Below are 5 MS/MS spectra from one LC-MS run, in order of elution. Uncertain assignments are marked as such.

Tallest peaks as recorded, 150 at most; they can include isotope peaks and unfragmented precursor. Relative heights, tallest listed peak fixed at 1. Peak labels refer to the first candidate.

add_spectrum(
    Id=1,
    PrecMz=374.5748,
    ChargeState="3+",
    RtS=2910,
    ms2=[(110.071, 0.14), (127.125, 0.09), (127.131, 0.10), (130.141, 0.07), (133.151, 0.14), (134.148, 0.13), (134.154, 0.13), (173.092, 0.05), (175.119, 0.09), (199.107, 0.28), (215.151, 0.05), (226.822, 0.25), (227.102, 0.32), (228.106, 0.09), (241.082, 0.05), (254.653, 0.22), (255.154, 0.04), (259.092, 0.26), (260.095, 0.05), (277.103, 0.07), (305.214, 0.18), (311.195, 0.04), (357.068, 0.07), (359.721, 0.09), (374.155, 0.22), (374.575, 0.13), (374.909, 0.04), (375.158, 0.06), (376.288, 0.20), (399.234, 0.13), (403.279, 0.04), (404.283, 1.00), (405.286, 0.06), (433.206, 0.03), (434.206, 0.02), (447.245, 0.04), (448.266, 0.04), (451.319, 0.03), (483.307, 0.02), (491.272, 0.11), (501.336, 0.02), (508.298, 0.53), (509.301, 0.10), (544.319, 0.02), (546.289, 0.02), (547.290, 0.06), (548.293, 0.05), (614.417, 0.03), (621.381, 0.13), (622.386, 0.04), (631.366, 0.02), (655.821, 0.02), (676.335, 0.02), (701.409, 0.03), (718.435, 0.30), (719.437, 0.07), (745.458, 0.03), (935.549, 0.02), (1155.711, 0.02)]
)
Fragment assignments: 110.071 = H immonium, 127.125 = tag reporter, 127.131 = tag reporter, 130.141 = tag reporter, 133.151 = tag reporter, 134.148 = tag reporter, 134.154 = tag reporter, 175.119 = y1, 254.653 = y4²⁺, 255.154 = y4²⁺ iso1, 305.214 = whole tag, 311.195 = y5²⁺, 359.721 = y6²⁺, 374.575 = precursor³⁺, 374.909 = precursor³⁺ iso1, 376.288 = a1, 404.283 = b1, 405.286 = b1 iso1, 491.272 = y4-NH3, 501.336 = b2, 508.298 = y4, 509.301 = y4 iso1, 544.319 = internal-PLHT[Dehydrated]L, 614.417 = b3, 621.381 = y5, 622.386 = y5 iso1, 701.409 = y6-NH3, 718.435 = y6, 719.437 = y6 iso1
Rank 1: [TMTpro]-VPLHT[Dehydrated]LR (probable)
Calculated mass: 1120.7042 Da; Protein match: Small ribosomal subunit protein uS3 (rpsC, Q6MJ20); Position in protein: 173-179; Neutral mass: 1120.703 Da

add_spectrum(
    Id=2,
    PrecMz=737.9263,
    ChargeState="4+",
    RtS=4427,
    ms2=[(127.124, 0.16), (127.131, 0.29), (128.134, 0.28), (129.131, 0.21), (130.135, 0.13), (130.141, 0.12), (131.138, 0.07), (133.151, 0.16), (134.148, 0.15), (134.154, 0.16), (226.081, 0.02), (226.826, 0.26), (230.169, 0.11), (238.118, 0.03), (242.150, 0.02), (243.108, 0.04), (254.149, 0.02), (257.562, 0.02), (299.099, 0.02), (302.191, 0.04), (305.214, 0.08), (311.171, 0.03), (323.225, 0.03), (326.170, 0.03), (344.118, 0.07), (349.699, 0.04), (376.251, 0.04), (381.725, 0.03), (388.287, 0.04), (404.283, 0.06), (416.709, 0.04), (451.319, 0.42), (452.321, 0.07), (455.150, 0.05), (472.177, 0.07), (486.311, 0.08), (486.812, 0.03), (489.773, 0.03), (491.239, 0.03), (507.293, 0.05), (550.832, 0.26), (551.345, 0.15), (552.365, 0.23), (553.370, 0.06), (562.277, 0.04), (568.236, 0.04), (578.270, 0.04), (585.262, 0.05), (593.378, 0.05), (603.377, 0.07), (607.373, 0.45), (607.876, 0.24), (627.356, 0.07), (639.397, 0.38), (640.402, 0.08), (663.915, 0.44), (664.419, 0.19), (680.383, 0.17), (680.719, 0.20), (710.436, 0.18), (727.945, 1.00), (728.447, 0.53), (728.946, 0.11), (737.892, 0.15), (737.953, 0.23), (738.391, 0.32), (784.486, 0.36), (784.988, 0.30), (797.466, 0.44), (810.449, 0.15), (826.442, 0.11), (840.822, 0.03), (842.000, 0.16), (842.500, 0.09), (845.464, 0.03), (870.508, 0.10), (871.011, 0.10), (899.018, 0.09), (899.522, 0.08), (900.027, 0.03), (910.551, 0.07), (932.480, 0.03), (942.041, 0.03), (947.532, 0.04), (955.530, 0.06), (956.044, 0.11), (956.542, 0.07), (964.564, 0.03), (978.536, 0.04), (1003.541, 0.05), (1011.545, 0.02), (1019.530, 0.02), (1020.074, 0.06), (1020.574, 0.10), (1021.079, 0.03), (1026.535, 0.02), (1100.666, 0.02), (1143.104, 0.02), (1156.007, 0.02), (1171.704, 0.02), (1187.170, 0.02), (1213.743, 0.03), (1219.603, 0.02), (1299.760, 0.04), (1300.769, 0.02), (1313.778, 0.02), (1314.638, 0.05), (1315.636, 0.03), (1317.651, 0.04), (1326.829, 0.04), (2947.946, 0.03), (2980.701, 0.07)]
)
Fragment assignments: 127.124 = tag reporter, 127.131 = tag reporter, 128.134 = tag reporter, 129.131 = tag reporter, 130.135 = tag reporter, 130.141 = tag reporter, 131.138 = tag reporter, 133.151 = tag reporter, 134.148 = tag reporter, 134.154 = tag reporter, 242.150 = internal-LQ, 243.108 = internal-NQ, 305.214 = whole tag, 344.118 = internal-N[Deamidated]GGN, 376.251 = b1, 451.319 = y1, 452.321 = y1 iso1, 486.311 = b3²⁺, 486.812 = b3²⁺ iso1, 550.832 = b4²⁺, 552.365 = y2, 553.370 = y2 iso1, 607.373 = b5²⁺, 607.876 = b5²⁺ iso1, 639.397 = y3, 640.402 = y3 iso1, 663.915 = b6²⁺, 664.419 = b6²⁺ iso1, 710.436 = y4, 727.945 = b7²⁺, 728.447 = b7²⁺ iso1, 728.946 = b7²⁺ iso2, 784.486 = b8²⁺, 784.988 = b8²⁺ iso1, 797.466 = y5, 842.000 = b9²⁺, 842.500 = b9²⁺ iso1, 870.508 = b10²⁺, 871.011 = b10²⁺ iso1, 899.018 = b11²⁺, 899.522 = b11²⁺ iso1, 900.027 = b11²⁺ iso2, 910.551 = y6, 947.532 = b12-NH3²⁺, 956.044 = b12²⁺, 956.542 = b12²⁺ iso1, 1020.074 = b13²⁺, 1020.574 = b13²⁺ iso1, 1021.079 = b13²⁺ iso2, 1100.666 = b4, 1213.743 = b5, 1326.829 = b6
Rank 1: [TMTpro]-AYK[TMTpro]EILQIN[Deamidated]GGNQLSASTK[TMTpro] (secure)
Calculated mass: 2947.6800 Da; Protein match: Uncharacterized protein (Bd2744, Q6MJM8); Position in protein: 323-341; Neutral mass: 2947.676 Da

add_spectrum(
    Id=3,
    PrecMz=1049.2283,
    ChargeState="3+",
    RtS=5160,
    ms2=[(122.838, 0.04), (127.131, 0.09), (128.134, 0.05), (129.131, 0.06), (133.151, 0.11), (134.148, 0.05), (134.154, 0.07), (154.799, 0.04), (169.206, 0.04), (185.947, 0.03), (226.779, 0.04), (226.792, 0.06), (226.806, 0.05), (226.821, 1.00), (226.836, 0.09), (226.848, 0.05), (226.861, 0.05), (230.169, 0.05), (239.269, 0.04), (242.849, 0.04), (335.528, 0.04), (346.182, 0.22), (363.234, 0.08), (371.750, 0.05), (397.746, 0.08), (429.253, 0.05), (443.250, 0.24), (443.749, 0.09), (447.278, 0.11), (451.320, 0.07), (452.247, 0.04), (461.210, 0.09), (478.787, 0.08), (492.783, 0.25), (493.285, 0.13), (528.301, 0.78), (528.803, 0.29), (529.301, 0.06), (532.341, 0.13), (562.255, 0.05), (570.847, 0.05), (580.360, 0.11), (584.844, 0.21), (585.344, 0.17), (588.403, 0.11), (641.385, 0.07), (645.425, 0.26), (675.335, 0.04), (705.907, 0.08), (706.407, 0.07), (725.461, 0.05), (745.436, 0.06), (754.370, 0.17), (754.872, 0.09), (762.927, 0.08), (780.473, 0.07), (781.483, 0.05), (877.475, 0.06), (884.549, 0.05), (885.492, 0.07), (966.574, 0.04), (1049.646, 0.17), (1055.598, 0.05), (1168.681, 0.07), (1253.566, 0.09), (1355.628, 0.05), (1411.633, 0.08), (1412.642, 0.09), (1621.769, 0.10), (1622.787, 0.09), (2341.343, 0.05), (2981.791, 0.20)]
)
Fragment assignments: 127.131 = tag reporter, 128.134 = tag reporter, 129.131 = tag reporter, 133.151 = tag reporter, 134.148 = tag reporter, 134.154 = tag reporter, 346.182 = y3, 363.234 = b4²⁺, 443.250 = b5²⁺, 443.749 = b5²⁺ iso1, 461.210 = y4, 492.783 = b6²⁺, 493.285 = b6²⁺ iso1, 528.301 = b7²⁺, 528.803 = b7²⁺ iso1, 529.301 = b7²⁺ iso2, 562.255 = y5, 584.844 = b8²⁺, 585.344 = b8²⁺ iso1, 588.403 = b3, 641.385 = b9²⁺, 675.335 = y6, 705.907 = b10²⁺, 706.407 = b10²⁺ iso1, 725.461 = b4, 762.927 = b11²⁺, 885.492 = b5, 1055.598 = b7, 1168.681 = b8, 1253.566 = y11, 1411.633 = y13, 1412.642 = y13 iso1, 1621.769 = y15
Rank 1: [TMTpro]-LGLHC[Carbamidomethyl]VALLENPIGTTAENYLTN[Deamidated]GNR (probable)
Calculated mass: 3144.6198 Da; Neutral mass: 3144.663 Da

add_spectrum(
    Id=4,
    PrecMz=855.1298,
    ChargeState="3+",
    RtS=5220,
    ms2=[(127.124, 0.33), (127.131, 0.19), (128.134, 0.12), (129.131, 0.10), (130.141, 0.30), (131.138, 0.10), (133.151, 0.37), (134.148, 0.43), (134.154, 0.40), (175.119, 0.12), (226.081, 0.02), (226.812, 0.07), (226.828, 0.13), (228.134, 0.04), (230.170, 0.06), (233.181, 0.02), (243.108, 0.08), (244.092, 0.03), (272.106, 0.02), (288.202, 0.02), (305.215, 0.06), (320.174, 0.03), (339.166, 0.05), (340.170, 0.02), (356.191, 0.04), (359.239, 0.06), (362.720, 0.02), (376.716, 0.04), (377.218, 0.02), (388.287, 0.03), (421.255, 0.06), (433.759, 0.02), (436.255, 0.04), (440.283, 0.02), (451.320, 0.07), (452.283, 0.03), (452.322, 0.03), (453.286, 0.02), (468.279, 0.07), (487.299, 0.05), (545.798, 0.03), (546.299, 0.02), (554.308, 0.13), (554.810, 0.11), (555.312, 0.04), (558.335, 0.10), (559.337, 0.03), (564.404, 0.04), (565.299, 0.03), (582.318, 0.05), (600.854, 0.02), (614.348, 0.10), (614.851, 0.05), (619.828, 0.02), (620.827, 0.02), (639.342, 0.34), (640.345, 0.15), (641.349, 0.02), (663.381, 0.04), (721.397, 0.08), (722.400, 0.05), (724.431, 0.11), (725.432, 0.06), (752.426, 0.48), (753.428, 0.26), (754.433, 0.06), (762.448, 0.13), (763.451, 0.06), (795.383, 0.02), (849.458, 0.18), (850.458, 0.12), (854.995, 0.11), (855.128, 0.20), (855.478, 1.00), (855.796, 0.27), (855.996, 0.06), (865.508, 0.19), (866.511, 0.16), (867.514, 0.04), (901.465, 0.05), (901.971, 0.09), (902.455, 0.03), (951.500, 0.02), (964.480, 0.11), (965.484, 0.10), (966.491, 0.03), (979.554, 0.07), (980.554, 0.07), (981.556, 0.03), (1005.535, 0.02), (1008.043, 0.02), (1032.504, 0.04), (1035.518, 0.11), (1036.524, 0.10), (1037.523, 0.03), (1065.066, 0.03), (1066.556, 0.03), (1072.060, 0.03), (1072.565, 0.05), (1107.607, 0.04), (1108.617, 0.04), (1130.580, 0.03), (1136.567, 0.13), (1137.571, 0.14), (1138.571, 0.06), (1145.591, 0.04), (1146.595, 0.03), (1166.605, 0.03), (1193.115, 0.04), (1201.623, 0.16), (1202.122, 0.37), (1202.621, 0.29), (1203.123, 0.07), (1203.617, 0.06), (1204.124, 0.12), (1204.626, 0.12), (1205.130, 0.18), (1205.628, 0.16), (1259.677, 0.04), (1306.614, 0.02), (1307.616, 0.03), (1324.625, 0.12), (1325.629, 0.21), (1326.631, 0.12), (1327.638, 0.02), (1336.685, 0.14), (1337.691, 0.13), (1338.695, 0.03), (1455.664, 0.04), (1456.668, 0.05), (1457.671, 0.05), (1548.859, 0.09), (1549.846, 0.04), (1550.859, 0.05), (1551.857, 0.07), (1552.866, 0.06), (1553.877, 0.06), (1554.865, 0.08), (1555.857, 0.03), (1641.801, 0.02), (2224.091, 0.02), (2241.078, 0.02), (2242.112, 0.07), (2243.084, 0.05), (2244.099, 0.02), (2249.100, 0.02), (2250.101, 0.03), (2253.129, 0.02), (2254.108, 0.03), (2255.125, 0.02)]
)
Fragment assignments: 127.124 = tag reporter, 127.131 = tag reporter, 128.134 = tag reporter, 129.131 = tag reporter, 130.141 = tag reporter, 131.138 = tag reporter, 133.151 = tag reporter, 134.148 = tag reporter, 134.154 = tag reporter, 175.119 = y1, 305.215 = whole tag, 421.255 = y3, 436.255 = b1, 565.299 = b2, 614.348 = b5²⁺, 614.851 = b5²⁺ iso1, 663.381 = y5, 762.448 = y6, 763.451 = y6 iso1, 795.383 = b4, 849.458 = precursor-NH3³⁺, 855.128 = precursor³⁺, 901.465 = b10²⁺, 901.971 = b10²⁺ iso1, 1005.535 = y8, 1072.060 = b13²⁺, 1072.565 = b13²⁺ iso1, 1145.591 = b14²⁺, 1336.685 = y11, 1337.691 = y11 iso1, 1338.695 = y11 iso2
Rank 1: [TMTpro]-METT[Formyl]K[TMTpro]PSFQDVLEFVR (favoured) or [TMTpro]-MET[Formyl]TK[TMTpro]PSFQDVLEFVR (outside chance)
Too few site-determining ions to place the modification firmly.
Neutral mass: 2562.368 Da

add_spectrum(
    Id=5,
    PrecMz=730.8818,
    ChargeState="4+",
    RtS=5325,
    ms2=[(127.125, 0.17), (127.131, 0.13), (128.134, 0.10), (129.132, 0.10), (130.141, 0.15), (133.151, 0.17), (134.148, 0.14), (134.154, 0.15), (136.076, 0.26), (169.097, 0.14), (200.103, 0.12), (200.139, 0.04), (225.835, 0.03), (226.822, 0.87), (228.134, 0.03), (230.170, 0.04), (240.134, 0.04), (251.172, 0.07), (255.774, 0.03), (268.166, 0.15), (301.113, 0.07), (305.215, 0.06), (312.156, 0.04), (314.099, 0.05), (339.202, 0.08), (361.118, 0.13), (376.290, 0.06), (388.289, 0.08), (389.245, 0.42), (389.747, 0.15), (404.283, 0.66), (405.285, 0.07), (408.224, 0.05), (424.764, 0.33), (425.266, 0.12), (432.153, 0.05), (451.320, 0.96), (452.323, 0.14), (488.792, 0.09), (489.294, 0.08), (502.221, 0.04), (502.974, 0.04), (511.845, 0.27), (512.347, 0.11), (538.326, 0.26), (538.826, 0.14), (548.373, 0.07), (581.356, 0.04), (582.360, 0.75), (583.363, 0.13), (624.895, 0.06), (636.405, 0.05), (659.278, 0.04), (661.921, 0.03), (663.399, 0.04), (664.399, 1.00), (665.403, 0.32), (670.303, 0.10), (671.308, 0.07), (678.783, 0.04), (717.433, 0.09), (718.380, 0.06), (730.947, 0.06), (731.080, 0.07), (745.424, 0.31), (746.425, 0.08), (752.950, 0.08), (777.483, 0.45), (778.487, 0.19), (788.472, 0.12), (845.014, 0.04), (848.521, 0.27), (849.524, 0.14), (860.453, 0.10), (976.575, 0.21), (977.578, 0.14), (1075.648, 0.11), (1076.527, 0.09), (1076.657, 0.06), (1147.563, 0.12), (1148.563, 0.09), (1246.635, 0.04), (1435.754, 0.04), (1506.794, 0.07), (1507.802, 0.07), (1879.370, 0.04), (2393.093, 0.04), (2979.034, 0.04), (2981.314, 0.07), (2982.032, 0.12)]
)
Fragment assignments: 127.125 = tag reporter, 127.131 = tag reporter, 128.134 = tag reporter, 129.132 = tag reporter, 130.141 = tag reporter, 133.151 = tag reporter, 134.148 = tag reporter, 134.154 = tag reporter, 136.076 = Y immonium, 169.097 = internal-AP, 200.103 = internal-AQ, 200.139 = internal-QV-CO, 228.134 = internal-QV, 240.134 = internal-APA, 268.166 = internal-PAV, 301.113 = internal-NDA, 305.215 = whole tag, 339.202 = internal-APAV, 361.118 = internal-MND, 376.290 = a1, 404.283 = b1, 405.285 = b1 iso1, 432.153 = internal-MNDA, 451.320 = y1, 452.323 = y1 iso1, 582.360 = y2, 583.363 = y2 iso1, 636.405 = a3, 664.399 = b3, 665.403 = b3 iso1, 745.424 = y3, 746.425 = y3 iso1, 777.483 = b4, 778.487 = b4 iso1, 848.521 = b5, 849.524 = b5 iso1, 860.453 = y4, 976.575 = b6, 977.578 = b6 iso1, 1075.648 = b7, 1076.527 = y6, 1076.657 = b7 iso1, 1147.563 = y7, 1148.563 = y7 iso1, 1246.635 = y8, 1435.754 = b10, 1506.794 = b11, 1507.802 = b11 iso1
Rank 1: [TMTpro]-VPYIAQVMNDAPAVAS[Formyl]TDYMK[TMTpro] (uncertain) or [TMTpro]-VPYIAQVMNDAPAVAST[Formyl]DYMK[TMTpro] (uncertain)
Too few site-determining ions to place the modification firmly.
Neutral mass: 2919.498 Da

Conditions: Protease: trypsin. Recorded on Orbitrap Fusion Lumos.